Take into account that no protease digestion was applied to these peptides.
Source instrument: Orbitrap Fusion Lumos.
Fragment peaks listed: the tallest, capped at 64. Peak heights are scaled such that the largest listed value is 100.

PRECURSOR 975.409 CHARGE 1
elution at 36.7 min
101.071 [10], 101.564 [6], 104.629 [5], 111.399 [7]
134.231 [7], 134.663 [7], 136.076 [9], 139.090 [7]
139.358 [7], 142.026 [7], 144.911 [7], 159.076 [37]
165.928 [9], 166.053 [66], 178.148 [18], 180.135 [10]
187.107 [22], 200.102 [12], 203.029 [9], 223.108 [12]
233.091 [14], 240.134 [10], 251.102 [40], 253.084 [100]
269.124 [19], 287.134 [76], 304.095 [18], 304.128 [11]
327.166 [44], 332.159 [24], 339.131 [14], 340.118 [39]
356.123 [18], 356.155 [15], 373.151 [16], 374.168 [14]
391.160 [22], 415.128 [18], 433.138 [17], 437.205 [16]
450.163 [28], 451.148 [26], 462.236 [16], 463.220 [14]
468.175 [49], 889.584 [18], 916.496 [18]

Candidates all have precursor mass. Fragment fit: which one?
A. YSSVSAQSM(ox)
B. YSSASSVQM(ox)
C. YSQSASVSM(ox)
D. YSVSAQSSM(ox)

Choice D (YSVSAQSSM(ox)).

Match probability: 0.99
Identified fragments: 253.084 is y2, 287.134 is internal SAQ, 166.053 is y1, 468.175 is y4, 251.102 is b2, 340.118 is y3, 450.163 is y4-18, 451.148 is y4-17, 269.124 is internal SAQ-18, 437.205 is b4, 374.168 is internal SAQS, 223.108 is a2, 101.071 is imm(Q), 136.076 is imm(Y)